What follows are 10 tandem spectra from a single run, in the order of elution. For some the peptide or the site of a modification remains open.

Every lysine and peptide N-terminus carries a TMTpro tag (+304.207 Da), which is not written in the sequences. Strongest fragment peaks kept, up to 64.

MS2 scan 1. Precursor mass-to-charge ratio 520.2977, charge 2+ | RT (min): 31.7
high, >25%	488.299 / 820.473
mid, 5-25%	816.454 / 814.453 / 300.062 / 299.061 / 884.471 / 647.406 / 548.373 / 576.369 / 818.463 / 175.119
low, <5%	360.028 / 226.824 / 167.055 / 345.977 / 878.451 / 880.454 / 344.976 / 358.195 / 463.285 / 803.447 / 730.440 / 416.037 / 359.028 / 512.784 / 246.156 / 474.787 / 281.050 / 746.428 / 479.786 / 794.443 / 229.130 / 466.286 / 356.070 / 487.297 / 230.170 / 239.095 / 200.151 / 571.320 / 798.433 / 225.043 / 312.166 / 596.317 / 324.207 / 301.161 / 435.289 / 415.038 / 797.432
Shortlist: {"GTLAM(+15.99)AR": "moderate, 75%", "GTIAM(+15.99)AR": "very low, 15%"}
Identified fragments for the leading candidate:
175.119	y1
246.156	y2
463.285	b2
576.369	b3
647.406	b4
794.443	b5
229.130	y2-17
730.440	b5-64
435.289	a2
548.373	a3
488.299	p-64^2

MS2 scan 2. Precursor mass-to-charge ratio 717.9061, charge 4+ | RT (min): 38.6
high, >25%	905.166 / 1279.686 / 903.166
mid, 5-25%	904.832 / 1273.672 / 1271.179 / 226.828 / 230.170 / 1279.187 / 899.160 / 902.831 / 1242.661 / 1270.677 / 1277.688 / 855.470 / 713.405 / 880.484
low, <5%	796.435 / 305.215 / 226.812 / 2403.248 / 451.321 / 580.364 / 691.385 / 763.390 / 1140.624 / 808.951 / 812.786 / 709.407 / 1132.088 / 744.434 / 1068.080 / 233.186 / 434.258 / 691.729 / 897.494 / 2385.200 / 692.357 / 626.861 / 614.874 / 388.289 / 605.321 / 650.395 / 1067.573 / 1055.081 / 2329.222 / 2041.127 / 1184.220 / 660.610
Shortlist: {"EGNSAGKETSAKSEEK": "high, 90%"}
Identified fragments:
451.321	y1
580.364	y2
709.407	y3
796.435	y4
614.874	y5^2
650.395	y6^2
744.434	y8^2
808.951	y9^2
434.258	b1
605.321	b3
692.357	b4
763.390	b5
626.861	b7^2
691.385	b8^2
691.729	b12^3
713.405	p-18^4
305.215	intact tag

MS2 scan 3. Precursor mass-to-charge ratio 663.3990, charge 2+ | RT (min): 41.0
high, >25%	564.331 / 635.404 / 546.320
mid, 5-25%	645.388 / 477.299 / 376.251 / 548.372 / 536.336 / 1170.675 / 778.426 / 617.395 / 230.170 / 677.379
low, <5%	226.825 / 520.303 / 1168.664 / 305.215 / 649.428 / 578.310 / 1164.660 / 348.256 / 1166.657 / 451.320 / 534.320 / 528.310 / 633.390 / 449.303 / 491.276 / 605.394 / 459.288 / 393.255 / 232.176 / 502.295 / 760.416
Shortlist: {"GESVTPK": "high, 90%"}
Identified fragments:
451.320	y1
548.372	y2
491.276	b2
578.310	b3
677.379	b4
778.426	b5
760.416	b5-18
305.215	intact tag

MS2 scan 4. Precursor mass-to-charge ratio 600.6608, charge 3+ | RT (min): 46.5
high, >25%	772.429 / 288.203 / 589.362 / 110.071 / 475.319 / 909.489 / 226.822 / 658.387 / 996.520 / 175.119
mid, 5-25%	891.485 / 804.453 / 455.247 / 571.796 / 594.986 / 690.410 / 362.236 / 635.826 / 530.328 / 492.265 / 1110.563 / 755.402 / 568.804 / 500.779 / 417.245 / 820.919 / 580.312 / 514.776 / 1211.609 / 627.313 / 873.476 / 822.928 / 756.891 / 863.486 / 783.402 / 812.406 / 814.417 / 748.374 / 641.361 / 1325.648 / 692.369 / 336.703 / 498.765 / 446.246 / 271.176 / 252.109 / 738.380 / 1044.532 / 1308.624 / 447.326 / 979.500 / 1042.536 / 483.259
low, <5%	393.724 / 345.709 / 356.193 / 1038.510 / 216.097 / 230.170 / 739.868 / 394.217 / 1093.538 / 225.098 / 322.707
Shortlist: {"GLNTNSHNQLEIR": "very high, 99%"}
Identified fragments:
175.119	y1
288.203	y2
417.245	y3
530.328	y4
658.387	y5
772.429	y6
909.489	y7
455.247	y7^2
996.520	y8
498.765	y8^2
1110.563	y9
1211.609	y10
1325.648	y11
362.236	b1
475.319	b2
589.362	b3
690.410	b4
804.453	b5
891.485	b6
514.776	b7^2
571.796	b8^2
635.826	b9^2
692.369	b10^2
756.891	b11^2
271.176	y2-17
641.361	y5-17
755.402	y6-17
446.246	y7-18^2
979.500	y8-17
1093.538	y9-17
1308.624	y11-17
873.476	b6-18
627.313	b9-17^2
748.374	b11-17^2
447.326	a2
863.486	a6
594.986	p-17^3
216.097	internal NT
225.098	internal SH
252.109	internal HN
356.193	internal NQL
110.071	Imm-H

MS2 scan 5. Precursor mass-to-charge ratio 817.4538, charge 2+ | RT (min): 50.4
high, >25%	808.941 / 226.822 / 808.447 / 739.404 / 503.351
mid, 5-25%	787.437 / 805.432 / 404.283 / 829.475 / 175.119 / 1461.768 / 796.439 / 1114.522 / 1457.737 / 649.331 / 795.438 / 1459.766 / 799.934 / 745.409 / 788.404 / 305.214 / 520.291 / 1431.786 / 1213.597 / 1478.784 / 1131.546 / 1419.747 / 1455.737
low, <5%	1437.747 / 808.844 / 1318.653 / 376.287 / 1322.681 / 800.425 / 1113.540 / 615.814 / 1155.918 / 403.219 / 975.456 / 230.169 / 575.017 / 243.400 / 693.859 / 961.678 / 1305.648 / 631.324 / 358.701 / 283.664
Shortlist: {"VVPNDREITMR": "very high, 99%"}
Identified fragments:
175.119	y1
520.291	y4
649.331	y5
805.432	y6
403.219	y6^2
1131.546	y9
615.814	y10^2
404.283	b1
503.351	b2
829.475	b5
1459.766	b10
631.324	y5-18
787.437	y6-18
788.404	y6-17
1113.540	y9-18
1114.522	y9-17
1213.597	y10-17
376.287	a1
1431.786	a10
808.447	p-18^2
808.941	p-17^2
305.214	intact tag

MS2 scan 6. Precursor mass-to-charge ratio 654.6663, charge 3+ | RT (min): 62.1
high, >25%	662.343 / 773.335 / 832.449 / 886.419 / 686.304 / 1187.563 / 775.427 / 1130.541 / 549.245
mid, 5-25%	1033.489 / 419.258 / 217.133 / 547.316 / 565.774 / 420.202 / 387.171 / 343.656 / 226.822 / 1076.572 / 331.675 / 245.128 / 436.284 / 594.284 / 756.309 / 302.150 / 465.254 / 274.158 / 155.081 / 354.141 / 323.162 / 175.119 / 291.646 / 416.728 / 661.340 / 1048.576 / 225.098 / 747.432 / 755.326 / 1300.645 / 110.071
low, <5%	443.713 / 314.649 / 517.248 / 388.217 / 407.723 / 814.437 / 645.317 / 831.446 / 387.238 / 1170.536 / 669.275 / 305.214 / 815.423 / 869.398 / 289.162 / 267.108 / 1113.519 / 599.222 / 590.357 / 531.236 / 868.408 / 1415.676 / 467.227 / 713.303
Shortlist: {"NQDLGPFISHEMNR": "very high, 99%"}
Identified fragments:
175.119	y1
289.162	y2
420.202	y3
549.245	y4
686.304	y5
343.656	y5^2
773.335	y6
387.171	y6^2
886.419	y7
443.713	y7^2
1033.489	y8
517.248	y8^2
1130.541	y9
565.774	y9^2
1187.563	y10
594.284	y10^2
1300.645	y11
1415.676	y12
419.258	b1
547.316	b2
662.343	b3
775.427	b4
832.449	b5
1076.572	b7
531.236	y4-18
669.275	y5-17
755.326	y6-18
756.309	y6-17
868.408	y7-18
869.398	y7-17
1113.519	y9-17
1170.536	y10-17
645.317	b3-17
814.437	b5-18
815.423	b5-17
747.432	a4
1048.576	a7
155.081	internal GP
217.133	internal PF-28
225.098	internal SH
245.128	internal PF
267.108	internal HE
302.150	internal GPF
354.141	internal SHE
467.227	internal ISHE
110.071	Imm-H
305.214	intact tag

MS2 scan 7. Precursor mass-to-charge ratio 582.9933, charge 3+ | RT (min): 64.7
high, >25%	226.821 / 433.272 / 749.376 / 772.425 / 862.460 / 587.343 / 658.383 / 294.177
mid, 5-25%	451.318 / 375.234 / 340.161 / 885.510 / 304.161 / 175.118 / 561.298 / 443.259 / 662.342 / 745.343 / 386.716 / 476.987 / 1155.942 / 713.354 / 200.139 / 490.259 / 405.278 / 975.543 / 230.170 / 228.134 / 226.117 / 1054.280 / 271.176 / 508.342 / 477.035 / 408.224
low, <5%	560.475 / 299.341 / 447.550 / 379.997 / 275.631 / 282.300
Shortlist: {"QPGANIISTADSIR": "very high, 99%"}
Identified fragments:
175.118	y1
375.234	y3
490.259	y4
561.298	y5
662.342	y6
749.376	y7
862.460	y8
975.543	y9
433.272	b1
587.343	b3
658.383	b4
772.425	b5
885.510	b6
271.176	y2-17
405.278	a1
200.139	internal NI-28
226.117	internal PGA
228.134	internal NI
340.161	internal PGAN

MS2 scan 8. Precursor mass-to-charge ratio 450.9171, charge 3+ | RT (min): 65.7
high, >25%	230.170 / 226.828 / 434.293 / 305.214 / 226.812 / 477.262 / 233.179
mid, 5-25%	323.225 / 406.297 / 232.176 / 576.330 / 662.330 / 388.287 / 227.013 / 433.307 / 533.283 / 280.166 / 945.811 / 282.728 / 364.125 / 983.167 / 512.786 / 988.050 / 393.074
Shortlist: {"GDVLEMNIR": "high, 90%"}
Identified fragments:
533.283	y4
662.330	y5
477.262	b2
576.330	b3
305.214	intact tag

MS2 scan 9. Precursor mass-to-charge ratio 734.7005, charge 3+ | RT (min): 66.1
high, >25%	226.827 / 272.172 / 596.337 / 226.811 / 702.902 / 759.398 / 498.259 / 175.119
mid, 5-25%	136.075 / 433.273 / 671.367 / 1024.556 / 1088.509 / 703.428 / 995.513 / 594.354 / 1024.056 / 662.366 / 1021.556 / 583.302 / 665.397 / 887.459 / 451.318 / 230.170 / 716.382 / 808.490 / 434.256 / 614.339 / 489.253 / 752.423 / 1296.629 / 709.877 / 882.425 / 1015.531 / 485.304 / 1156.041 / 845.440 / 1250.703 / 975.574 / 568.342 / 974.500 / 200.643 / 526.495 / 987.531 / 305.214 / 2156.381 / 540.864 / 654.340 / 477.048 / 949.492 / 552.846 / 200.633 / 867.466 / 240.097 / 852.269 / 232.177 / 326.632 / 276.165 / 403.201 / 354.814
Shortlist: {"QYYQQVDEQGNALWR": "very high, 99%"}
Identified fragments:
175.119	y1
716.382	y6
1088.509	y9
433.273	b1
596.337	b2
759.398	b3
887.459	b4
568.342	a2
136.075	Imm-Y
305.214	intact tag

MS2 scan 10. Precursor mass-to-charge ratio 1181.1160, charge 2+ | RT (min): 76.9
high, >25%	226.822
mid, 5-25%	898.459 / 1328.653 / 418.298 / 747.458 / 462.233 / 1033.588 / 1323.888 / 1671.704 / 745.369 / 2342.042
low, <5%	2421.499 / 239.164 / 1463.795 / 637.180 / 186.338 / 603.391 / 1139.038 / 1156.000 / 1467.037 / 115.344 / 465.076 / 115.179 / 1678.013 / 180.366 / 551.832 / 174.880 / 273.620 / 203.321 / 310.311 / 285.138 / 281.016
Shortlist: {"ISLEQGTPGFEPPLEGETR": "high, 90%"}
Identified fragments:
462.233	y4
898.459	y8
1328.653	y12
418.298	b1
747.458	b4
1033.588	b7
1463.795	b11

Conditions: Protease used: trypsin. The mass spectrometer was Orbitrap Fusion Lumos.